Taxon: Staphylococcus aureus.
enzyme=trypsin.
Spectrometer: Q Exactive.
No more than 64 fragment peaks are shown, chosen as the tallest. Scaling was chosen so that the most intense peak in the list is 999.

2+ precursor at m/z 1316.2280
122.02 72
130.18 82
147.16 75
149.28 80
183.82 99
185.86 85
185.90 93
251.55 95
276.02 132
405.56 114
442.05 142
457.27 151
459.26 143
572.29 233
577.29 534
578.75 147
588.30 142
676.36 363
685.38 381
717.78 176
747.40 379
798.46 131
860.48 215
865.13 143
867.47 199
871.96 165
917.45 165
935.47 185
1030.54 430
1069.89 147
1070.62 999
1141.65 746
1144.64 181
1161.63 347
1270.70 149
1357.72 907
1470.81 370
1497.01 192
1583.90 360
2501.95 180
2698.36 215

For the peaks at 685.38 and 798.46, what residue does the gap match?
Measured gap 113.08 versus residue mass 113.08: a match to leucine or isoleucine (L/I).

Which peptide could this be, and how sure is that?
ILTEVELSYLISEAPIIAVTGTNGK, probability 0.99

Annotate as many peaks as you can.
* 457.27 = b4
* 577.29 = y6
* 676.36 = y7
* 685.38 = b6
* 747.40 = y8
* 798.46 = b7
* 860.48 = y9
* 867.47 = b8-H2O
* 1030.54 = b9-H2O
* 1070.62 = y11
* 1141.65 = y12
* 1161.63 = b10
* 1270.70 = y13
* 1357.72 = y14
* 1470.81 = y15
* 1583.90 = y16

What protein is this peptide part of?
UDP-N-acetylmuramoylalanine--D-glutamate ligase (murD, P0A091), residues 98 to 122; number of other genes with the same peptide: 2.